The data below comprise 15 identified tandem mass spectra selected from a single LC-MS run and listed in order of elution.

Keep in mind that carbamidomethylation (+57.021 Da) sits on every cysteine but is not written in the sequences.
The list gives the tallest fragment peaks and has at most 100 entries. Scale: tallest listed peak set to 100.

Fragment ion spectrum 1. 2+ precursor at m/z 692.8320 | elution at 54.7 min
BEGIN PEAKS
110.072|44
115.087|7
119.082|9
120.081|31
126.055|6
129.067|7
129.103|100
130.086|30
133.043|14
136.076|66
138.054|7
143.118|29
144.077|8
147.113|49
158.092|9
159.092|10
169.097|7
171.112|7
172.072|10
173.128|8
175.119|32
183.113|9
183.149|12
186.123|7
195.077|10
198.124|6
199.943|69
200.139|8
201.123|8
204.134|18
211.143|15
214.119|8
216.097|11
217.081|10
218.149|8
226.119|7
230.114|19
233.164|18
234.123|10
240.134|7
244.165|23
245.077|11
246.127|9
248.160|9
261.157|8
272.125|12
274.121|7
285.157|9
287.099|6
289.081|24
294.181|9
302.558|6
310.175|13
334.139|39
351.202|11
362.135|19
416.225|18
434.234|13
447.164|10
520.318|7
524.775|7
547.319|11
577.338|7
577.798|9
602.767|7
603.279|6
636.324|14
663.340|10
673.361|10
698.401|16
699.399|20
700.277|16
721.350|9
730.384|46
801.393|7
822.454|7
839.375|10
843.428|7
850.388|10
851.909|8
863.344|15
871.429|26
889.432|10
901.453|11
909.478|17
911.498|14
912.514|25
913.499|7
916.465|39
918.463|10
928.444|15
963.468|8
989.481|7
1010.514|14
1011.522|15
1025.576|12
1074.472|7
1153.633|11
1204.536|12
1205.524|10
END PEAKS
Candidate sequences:
* DEQTSQFISATR picked at isotope +2 (0.85)
Peak assignments:
y1 175.119
y4 434.234
y5 547.319
y7 822.454
y8 909.478
y9 1010.514
b2 245.077
y1-17 158.092
y4-18 416.225
a2 217.081
F immonium 120.081
y9 M+1 1011.522

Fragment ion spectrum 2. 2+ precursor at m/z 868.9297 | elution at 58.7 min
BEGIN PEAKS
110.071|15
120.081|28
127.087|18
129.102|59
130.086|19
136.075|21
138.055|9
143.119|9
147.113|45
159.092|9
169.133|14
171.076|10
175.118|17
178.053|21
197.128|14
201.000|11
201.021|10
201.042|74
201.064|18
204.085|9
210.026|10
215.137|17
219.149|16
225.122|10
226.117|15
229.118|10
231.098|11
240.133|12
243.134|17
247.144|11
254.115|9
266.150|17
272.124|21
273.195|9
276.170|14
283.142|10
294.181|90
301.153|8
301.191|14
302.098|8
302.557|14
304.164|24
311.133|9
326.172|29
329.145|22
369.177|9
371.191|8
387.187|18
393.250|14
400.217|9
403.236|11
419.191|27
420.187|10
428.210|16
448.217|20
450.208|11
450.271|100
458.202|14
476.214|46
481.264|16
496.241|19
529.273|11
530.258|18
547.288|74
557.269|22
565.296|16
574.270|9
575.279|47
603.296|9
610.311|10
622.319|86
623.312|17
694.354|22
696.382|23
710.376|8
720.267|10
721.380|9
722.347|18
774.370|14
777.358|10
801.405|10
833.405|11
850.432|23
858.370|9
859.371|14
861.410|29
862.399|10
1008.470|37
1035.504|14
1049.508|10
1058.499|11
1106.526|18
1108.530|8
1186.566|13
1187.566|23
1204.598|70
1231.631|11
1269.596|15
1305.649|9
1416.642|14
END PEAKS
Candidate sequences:
* ELTSTPVFSGNEQAQK picked at isotope +1 (0.90)
Peak assignments:
y1 147.113
y7 774.370
y8 861.410
y9 1008.470
y11 1204.598
y12 1305.649
b2 243.134
y1-18 129.102
y1-17 130.086
y11-18 1186.566
y11-17 1187.566
b2-18 225.122
b3-18 326.172
b7-18 710.376
a2 215.137
F immonium 120.081

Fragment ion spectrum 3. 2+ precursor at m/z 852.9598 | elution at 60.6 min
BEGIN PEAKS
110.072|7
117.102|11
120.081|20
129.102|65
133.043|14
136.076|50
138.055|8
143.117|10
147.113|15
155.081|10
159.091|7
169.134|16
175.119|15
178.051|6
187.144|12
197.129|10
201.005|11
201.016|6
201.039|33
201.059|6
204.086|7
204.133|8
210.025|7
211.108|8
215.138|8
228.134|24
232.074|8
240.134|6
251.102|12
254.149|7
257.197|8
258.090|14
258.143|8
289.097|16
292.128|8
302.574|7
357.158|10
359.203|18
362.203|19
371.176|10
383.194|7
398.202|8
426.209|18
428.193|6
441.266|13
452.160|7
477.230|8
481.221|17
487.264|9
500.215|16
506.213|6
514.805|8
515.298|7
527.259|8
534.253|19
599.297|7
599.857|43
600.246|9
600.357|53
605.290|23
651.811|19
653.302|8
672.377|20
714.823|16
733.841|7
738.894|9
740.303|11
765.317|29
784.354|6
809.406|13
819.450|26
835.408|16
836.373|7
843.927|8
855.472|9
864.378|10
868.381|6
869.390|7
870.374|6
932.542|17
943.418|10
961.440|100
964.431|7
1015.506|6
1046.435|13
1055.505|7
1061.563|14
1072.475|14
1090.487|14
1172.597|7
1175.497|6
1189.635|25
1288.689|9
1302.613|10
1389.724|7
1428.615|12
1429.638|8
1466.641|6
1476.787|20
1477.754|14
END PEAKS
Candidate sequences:
* VQSTVQEIFGKQPSR picked at isotope +1 (0.99)
Peak assignments:
y1 175.119
y3 359.203
y4 487.264
y6 672.377
y7 819.450
y8 932.542
y9 1061.563
y10 1189.635
y11 1288.689
y12 1389.724
y13 1476.787
y13(2+) 738.894
b2 228.134
y10-17 1172.597
b2-17 211.108
b4-18 398.202
b9-17 1015.506
p-17(2+) 843.927
F immonium 120.081

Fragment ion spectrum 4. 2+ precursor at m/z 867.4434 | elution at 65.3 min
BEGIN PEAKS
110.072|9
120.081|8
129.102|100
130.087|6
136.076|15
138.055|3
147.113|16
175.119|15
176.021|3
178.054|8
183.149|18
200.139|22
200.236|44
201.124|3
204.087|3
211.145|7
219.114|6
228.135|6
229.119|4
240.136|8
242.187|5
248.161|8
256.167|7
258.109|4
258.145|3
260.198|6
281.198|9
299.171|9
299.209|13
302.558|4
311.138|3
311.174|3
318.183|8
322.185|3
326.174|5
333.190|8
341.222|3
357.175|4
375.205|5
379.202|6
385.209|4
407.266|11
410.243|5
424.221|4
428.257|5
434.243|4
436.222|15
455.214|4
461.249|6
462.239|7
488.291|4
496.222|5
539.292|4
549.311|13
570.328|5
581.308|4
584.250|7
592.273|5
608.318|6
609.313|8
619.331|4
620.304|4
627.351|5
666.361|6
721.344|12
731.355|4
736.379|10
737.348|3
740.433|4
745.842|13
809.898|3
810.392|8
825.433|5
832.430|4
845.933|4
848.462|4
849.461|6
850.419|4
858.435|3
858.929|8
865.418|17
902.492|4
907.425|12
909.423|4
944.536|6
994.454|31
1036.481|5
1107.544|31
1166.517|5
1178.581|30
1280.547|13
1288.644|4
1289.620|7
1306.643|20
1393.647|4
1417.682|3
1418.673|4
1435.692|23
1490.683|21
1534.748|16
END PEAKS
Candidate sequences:
* IKPIDEEWTSAASER picked at isotope +2 (0.90)
Peak assignments:
y1 175.119
y4 462.239
y6 620.304
y7 721.344
y8 907.425
y9 1036.481
y11 1280.547
y12 1393.647
y13 1490.683
y13(2+) 745.842
y14(2+) 809.898
b2 242.187
b7 825.433
y14(2+) M+1 810.392

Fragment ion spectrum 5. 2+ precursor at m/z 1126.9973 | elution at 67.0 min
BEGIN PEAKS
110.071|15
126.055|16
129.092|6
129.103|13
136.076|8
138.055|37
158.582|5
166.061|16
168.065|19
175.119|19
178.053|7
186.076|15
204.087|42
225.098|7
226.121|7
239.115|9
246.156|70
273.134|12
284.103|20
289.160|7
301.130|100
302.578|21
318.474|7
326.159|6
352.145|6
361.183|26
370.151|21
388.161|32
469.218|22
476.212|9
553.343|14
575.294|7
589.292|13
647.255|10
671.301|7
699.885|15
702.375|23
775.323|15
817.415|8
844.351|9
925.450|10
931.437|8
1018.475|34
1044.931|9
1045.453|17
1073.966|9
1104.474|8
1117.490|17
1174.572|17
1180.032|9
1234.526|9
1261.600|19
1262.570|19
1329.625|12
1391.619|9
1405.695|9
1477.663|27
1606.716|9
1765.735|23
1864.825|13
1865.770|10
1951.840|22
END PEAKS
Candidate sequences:
* YHSVCQSESGVSNDILDDAR picked at isotope +1 (0.99)
Peak assignments:
y1 175.119
y2 246.156
y3 361.183
y4 476.212
y5 589.292
y6 702.375
y7 817.415
y8 931.437
y9 1018.475
y11 1174.572
y12 1261.600
y14 1477.663
y16 1765.735
y17 1864.825
y18 1951.840
b2 301.130
b3 388.161
b5 647.255
b6 775.323
b11 1234.526
b3-18 370.151
b4-18 469.218
b7-18 844.351
a2 273.134
p-18(2+) 1117.490
internal HS 225.098
H immonium 110.071
Y immonium 136.076

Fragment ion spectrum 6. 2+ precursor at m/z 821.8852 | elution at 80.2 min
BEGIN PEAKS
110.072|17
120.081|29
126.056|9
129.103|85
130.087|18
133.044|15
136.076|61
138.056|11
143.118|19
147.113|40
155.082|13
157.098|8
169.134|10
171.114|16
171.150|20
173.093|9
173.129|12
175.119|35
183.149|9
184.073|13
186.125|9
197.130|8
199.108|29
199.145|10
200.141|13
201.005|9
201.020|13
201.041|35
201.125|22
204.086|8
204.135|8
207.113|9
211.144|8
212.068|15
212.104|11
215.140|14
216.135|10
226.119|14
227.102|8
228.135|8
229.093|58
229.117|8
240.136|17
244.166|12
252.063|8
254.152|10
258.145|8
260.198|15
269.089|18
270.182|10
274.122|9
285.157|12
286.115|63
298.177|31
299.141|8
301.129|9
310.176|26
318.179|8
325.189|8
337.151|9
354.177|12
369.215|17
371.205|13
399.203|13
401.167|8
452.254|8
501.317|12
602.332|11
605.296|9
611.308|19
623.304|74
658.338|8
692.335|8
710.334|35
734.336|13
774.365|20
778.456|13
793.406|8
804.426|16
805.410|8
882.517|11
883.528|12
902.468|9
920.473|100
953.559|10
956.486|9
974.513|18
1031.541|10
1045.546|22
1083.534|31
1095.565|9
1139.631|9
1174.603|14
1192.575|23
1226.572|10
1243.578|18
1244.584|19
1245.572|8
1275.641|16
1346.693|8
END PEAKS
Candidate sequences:
* NNGLCYPLSPTDYK picked at isotope +1 (0.99)
Peak assignments:
y1 147.113
y2 310.176
y5 623.304
y6 710.334
y8 920.473
y9 1083.534
y10 1243.578
b2 229.093
b3 286.115
b4 399.203
y1-18 129.103
y1-17 130.087
y5-18 605.296
y7-18 805.410
y8-18 902.468
b2-17 212.068
b3-17 269.089
a4 371.205
internal NGL 285.157
internal PLS 298.177
internal SPTD 401.167
internal PLSPTD 611.308
C(cam) immonium 133.044
Y immonium 136.076
y10 M+1 1244.584

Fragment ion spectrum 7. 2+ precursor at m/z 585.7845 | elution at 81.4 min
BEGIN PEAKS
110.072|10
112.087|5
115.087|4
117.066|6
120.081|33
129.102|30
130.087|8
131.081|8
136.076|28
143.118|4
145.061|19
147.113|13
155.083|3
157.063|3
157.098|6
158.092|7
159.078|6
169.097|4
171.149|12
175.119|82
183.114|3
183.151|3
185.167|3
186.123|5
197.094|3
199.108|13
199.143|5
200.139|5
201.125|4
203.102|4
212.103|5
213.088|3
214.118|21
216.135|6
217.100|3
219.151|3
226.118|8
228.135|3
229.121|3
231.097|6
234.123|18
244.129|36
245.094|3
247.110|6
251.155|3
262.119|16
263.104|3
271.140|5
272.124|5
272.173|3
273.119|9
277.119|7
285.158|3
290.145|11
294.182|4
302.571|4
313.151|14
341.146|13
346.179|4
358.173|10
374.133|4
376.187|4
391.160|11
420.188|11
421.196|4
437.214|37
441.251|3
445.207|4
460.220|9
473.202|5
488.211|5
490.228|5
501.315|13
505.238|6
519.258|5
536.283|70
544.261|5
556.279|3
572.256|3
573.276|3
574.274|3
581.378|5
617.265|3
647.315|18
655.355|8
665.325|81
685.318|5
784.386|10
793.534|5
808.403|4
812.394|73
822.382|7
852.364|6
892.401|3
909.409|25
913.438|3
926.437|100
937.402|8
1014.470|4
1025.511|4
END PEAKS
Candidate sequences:
* SGVNFEVFDR picked at isotope +1 (0.99)
Peak assignments:
y1 175.119
y2 290.145
y3 437.214
y4 536.283
y5 665.325
y6 812.394
y7 926.437
y8 1025.511
b2 145.061
b3 244.129
b4 358.173
b5 505.238
y1-17 158.092
y2-17 273.119
y3-17 420.188
y4-17 519.258
y5-18 647.315
y7-17 909.409
b3-18 226.118
b4-17 341.146
b5-17 488.211
a2 117.066
a3 216.135
internal GV-28 129.102
internal GV 157.098
internal VN-28 186.123
internal EV-28 201.125
internal VN 214.118
internal EV 229.121
internal NF-28 234.123
internal NF 262.119
internal FD 263.104
internal GVN 271.140
internal FE 277.119
internal FEV 376.187
internal NFE 391.160
internal VNFE 490.228
R-17 immonium 112.087
F immonium 120.081

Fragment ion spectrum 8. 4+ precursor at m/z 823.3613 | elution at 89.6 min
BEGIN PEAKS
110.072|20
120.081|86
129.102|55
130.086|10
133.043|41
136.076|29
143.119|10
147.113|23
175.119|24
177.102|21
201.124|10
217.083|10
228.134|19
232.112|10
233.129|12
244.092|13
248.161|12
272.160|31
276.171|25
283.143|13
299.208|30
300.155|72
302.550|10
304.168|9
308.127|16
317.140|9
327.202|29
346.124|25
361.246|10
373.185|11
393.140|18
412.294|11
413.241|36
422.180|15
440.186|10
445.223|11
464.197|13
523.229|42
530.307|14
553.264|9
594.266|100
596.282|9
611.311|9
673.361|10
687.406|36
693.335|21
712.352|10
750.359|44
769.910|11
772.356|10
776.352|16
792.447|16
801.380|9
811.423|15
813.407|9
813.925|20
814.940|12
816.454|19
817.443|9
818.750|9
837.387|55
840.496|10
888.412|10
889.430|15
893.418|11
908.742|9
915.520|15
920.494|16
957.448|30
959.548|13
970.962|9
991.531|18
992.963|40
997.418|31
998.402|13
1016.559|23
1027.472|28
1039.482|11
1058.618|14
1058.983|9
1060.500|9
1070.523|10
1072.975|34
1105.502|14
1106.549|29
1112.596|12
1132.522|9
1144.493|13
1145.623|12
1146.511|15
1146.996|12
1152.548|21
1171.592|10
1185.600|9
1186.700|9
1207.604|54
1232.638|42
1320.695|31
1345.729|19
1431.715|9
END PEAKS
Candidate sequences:
* CRPGTFGLTDINVHGCQACFCSGVATSCR picked at isotope +2 (0.99)
Peak assignments:
y1 175.119
y3 422.180
y4 523.229
y5 594.266
y6 693.335
y7 750.359
y8 837.387
y9 997.418
y10 1144.493
b2 317.140
b7 776.352
b8 889.430
b8(2+) 445.223
b10 1105.502
b10(2+) 553.264
b13 1431.715
b15(2+) 813.407
b16(2+) 893.418
b17(2+) 957.448
b18(2+) 992.963
b19(2+) 1072.975
b20(2+) 1146.511
a1 133.043
internal GVA 228.134
internal GLT 272.160
internal INV 327.202
H immonium 110.072
F immonium 120.081

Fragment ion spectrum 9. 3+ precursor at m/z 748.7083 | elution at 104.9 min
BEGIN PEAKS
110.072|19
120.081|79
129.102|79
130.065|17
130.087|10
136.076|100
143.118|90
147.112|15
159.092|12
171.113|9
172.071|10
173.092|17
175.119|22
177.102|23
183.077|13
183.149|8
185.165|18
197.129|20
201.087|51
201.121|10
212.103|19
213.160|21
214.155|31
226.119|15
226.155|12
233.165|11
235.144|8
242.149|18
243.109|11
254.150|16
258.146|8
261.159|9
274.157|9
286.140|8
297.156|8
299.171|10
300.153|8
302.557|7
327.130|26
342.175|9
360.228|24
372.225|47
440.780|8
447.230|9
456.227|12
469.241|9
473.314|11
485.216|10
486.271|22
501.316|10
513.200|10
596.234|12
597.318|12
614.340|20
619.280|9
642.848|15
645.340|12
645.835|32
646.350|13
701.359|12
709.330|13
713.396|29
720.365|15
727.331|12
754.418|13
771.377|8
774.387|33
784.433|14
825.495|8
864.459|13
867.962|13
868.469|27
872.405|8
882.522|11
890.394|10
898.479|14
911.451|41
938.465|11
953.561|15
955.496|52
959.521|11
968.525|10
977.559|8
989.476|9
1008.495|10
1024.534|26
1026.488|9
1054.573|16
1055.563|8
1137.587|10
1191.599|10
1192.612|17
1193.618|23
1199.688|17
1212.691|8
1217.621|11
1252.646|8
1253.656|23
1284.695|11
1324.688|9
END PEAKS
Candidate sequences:
* EAVPNDWTLYVGNAVQNPQK picked at isotope +1 (0.99)
Peak assignments:
y1 147.112
y3 372.225
y4 486.271
y6 713.396
y7 784.433
y8 898.479
y9 955.496
y10 1054.573
y11 1217.621
b2 201.087
b3 300.153
b9 1026.488
y1-18 129.102
y1-17 130.087
y2-17 258.146
y4-17 469.241
y9-17 938.465
b2-18 183.077
b9-18 1008.495
a2 173.092
internal GNA 243.109
internal AVQ 299.171
internal PND 327.130
internal VQN 342.175
Y immonium 136.076
W immonium 159.092

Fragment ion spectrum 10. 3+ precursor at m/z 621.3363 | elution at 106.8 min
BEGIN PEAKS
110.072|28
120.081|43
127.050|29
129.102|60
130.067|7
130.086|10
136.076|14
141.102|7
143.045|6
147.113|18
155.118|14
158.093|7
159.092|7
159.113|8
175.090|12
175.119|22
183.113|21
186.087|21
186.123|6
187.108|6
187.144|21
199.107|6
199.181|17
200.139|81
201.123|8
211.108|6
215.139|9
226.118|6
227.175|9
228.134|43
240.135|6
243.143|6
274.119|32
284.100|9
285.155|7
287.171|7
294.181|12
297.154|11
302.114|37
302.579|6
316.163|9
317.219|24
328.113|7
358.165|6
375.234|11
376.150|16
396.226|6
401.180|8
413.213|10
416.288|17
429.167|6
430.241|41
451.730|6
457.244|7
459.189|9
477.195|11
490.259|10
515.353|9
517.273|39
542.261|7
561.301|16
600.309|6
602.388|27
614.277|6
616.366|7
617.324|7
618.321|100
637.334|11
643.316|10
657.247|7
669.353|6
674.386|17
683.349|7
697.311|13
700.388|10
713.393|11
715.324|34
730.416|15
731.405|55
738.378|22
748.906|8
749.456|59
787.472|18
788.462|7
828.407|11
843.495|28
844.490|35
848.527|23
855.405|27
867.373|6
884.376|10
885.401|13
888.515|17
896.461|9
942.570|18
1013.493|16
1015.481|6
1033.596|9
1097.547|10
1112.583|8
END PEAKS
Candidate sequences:
* TGKPDDTLGQVFSVVGLK picked at isotope +1 (0.85)
Peak assignments:
y1 147.113
y3 317.219
y3(2+) 159.113
y4 416.288
y5 515.353
y6 602.388
y7 749.456
y7(2+) 375.234
y8 848.527
y10 1033.596
b3 287.171
b6 614.277
b7 715.324
b7(2+) 358.165
b8 828.407
b10 1013.493
y1-18 129.102
y1-17 130.086
b7-18 697.311
internal GQV 285.155
internal PDD 328.113
F immonium 120.081

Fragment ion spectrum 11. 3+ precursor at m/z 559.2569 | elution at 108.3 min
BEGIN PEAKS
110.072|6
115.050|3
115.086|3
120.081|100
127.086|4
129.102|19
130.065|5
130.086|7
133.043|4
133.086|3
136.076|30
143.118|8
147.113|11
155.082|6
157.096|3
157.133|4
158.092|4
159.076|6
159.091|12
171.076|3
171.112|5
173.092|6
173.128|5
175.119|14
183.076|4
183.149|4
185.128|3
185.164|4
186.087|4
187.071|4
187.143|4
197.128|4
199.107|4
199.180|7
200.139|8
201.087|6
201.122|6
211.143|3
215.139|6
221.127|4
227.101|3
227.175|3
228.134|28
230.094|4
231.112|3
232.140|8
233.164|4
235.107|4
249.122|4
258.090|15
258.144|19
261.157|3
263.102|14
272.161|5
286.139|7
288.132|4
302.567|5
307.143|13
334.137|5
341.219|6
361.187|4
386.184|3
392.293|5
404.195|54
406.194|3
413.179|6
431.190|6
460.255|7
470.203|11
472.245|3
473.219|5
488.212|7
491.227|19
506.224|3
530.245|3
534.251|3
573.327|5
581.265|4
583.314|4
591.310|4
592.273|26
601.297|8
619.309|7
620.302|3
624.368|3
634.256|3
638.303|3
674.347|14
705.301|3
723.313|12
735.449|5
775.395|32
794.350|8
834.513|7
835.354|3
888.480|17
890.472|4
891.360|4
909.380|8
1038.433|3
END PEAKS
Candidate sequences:
* EAFTGLFDAMTSPCK picked at isotope +1 (0.99)
Peak assignments:
y1 147.113
y2 307.143
y3 404.195
y4 491.227
y5 592.273
y6 723.313
y7 794.350
y8 909.380
b2 201.087
b5 506.224
b6 619.309
y1-18 129.102
y1-17 130.086
y3-18 386.184
y4-18 473.219
y5-17(2+) 288.132
y6-18 705.301
y8-18 891.360
y9-18 1038.433
b2-18 183.076
b4-18 431.190
b5-18 488.212
b6-18 601.297
a2 173.092
a6 591.310
internal TGL 272.161
internal TSP 286.139
internal FDA 334.137
F immonium 120.081
C(cam) immonium 133.043

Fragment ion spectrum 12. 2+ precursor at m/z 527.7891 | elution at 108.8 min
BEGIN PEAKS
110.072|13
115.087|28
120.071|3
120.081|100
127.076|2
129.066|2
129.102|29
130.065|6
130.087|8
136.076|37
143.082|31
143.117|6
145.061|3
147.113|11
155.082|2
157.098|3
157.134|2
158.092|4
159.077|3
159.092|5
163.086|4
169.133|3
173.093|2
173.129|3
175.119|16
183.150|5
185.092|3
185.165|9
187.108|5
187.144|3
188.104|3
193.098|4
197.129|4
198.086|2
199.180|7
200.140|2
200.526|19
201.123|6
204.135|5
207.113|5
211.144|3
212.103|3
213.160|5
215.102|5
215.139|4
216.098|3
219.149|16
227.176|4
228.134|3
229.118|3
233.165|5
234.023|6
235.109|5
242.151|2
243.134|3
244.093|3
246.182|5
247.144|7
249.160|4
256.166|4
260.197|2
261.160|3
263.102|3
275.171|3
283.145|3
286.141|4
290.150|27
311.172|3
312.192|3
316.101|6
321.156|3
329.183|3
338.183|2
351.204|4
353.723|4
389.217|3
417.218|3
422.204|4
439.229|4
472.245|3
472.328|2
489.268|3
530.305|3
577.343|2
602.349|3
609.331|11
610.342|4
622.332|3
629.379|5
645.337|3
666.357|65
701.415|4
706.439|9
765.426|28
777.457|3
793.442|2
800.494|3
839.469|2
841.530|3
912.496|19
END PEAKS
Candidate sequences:
* (+43.01)-VFVGGLTYR (0.90)
Peak assignments:
y1 175.119
y2 338.183
y3 439.229
y5 609.331
y6 666.357
y7 765.426
y8 912.496
b1 143.082
b2 290.150
b3 389.217
y1-17 158.092
y2-17 321.156
y3-17 422.204
a1 115.087
internal VG-28 129.102
internal VG 157.098
internal LT-28 187.144
internal LT-18 197.129
internal LT 215.139
internal FV-28 219.149
internal GGL 228.134
internal FV 247.144
internal GGLT 329.183
F immonium 120.081
Y immonium 136.076

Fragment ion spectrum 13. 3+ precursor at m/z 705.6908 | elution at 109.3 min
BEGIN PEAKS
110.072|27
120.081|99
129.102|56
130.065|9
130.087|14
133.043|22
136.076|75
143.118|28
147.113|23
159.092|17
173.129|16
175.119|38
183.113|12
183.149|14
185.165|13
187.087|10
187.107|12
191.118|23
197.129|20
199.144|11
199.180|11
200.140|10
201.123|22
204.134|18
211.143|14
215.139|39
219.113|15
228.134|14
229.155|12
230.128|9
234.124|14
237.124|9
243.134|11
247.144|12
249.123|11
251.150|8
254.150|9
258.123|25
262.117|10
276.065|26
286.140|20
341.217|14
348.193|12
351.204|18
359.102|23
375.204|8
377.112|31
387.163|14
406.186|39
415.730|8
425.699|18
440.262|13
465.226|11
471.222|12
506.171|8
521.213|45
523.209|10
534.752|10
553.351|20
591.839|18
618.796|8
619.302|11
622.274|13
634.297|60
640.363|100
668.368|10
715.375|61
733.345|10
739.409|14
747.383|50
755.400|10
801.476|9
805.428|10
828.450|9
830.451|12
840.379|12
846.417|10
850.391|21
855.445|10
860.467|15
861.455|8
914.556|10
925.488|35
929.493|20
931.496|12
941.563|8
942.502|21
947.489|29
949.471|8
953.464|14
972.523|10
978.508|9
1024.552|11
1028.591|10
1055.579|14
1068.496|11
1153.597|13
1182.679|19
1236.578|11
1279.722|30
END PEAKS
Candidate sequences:
* FAPCHQVIDVSLLLDACR picked at isotope +1 (0.99)
Peak assignments:
y1 175.119
y3 406.186
y4 521.213
y5 634.297
y6 747.383
y7 860.467
y8 947.489
b2 219.113
b7 840.379
b8 953.464
b9 1068.496
b9(2+) 534.752
y8-18 929.493
b11-18 1236.578
b11-18(2+) 618.796
b15-17(2+) 846.417
a2 191.118
internal QVI 341.217
internal PCHQ 523.209
internal PCHQV 622.274
H immonium 110.072
F immonium 120.081
C(cam) immonium 133.043
b11-18(2+) M+1 619.302

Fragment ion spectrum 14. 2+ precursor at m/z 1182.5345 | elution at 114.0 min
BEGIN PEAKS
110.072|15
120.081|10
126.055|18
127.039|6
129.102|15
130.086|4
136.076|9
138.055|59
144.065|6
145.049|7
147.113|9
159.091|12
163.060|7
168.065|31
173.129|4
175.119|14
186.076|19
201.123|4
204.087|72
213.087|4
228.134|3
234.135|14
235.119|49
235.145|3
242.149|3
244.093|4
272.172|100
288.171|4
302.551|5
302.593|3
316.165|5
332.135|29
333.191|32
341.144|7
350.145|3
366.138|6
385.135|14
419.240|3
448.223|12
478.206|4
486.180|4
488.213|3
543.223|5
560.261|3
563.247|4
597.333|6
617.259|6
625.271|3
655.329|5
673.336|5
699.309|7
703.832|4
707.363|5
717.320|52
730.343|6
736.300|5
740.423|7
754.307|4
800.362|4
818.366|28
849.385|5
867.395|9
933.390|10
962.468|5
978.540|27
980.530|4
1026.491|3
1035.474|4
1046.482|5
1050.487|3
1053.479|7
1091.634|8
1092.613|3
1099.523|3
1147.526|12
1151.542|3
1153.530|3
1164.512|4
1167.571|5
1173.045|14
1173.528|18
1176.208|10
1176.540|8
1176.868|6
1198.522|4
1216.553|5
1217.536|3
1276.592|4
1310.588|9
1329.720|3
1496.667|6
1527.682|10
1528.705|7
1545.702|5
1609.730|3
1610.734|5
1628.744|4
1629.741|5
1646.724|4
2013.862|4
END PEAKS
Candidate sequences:
* HPDQFELWYTLDTPGDDWK picked at isotope +1 (0.99)
Peak assignments:
y1 147.113
y2 333.191
y3 448.223
y4 563.247
y6 717.320
y7 818.366
y8 933.390
y9 1046.482
y10 1147.526
y11 1310.588
y12 1496.667
b2 235.119
b3 350.145
b4 478.206
b5 625.271
b6 754.307
b7 867.395
b8 1053.479
b9 1216.553
b12 1545.702
y1-18 129.102
y1-17 130.086
y2-17 316.165
y6-18 699.309
y7-18 800.362
b3-18 332.135
b6-18 736.300
b7-18 849.385
b8-18 1035.474
b9-18 1198.522
b12-18 1527.682
b13-18 1628.744
b13-17 1629.741
b17-17 2013.862
p-17(2+) 1173.528
internal PD 213.087
internal DQ 244.093
internal PDQ 341.144
internal PGDD 385.135
internal PDQF 488.213
internal PDQFE 617.259
internal PDQFEL 730.343
H immonium 110.072
F immonium 120.081
Y immonium 136.076
W immonium 159.091

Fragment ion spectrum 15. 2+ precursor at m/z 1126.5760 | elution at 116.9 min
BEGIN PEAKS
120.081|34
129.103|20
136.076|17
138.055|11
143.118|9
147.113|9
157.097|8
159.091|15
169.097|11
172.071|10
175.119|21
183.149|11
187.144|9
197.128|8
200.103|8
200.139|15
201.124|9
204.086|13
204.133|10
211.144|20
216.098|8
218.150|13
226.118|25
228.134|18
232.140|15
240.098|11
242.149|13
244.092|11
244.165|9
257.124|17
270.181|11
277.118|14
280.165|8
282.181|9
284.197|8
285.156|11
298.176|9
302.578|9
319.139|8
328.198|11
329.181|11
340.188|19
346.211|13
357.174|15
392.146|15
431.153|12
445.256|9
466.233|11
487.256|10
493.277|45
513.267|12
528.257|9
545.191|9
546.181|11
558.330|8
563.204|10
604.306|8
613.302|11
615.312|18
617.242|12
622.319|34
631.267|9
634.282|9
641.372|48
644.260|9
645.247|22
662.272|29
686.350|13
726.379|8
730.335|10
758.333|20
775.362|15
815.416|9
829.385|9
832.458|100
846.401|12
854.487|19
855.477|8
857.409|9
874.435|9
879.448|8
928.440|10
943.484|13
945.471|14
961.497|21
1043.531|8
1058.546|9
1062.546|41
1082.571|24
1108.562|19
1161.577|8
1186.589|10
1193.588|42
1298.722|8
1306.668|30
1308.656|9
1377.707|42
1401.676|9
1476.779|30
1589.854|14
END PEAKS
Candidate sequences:
* GNFEDVIVALMTEPIEFQAK picked at isotope +1 (0.99)
Peak assignments:
y1 147.113
y2 218.150
y3 346.211
y4 493.277
y5 622.319
y7 832.458
y8 961.497
y9 1062.546
y10 1193.588
y11 1306.668
y12 1377.707
y13 1476.779
y14 1589.854
b2 172.071
b3 319.139
b5 563.204
b6 662.272
b7 775.362
b8 874.435
b9 945.471
b10 1058.546
y1-18 129.103
y2-18 200.139
y2-17 201.124
y3-18 328.198
y3-17 329.181
y5-18 604.306
y7-17 815.416
y8-18 943.484
b4-17 431.153
b5-18 545.191
b5-17 546.181
b6-18 644.260
b6-17 645.247
b7-17 758.333
b8-17 857.409
b9-17 928.440
b13-18 1401.676
a6 634.282
internal PI-28 183.149
internal QA 200.103
internal PI 211.144
internal FE 277.118
internal IVA 284.197
internal EPI 340.188
internal FED 392.146
internal PIEF 487.256
internal PIEFQ 615.312
internal PIEFQA 686.350
F immonium 120.081

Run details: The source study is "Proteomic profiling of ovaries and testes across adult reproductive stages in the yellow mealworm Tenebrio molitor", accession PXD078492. The specimen is from Tenebrio molitor. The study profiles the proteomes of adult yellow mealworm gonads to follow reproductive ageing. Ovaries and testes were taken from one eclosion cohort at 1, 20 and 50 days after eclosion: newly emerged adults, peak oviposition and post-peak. Gonad proteins digested to peptides; EASY-nLC 1200 with C18 trap and 15 cm analytical column, 120-min gradient, Q Exactive HF, data-dependent acquisition. Sample details: material: ovary; time: 1 days post-eclosion. Digestion: trypsin. Acquisition: HCD on Q Exactive HF.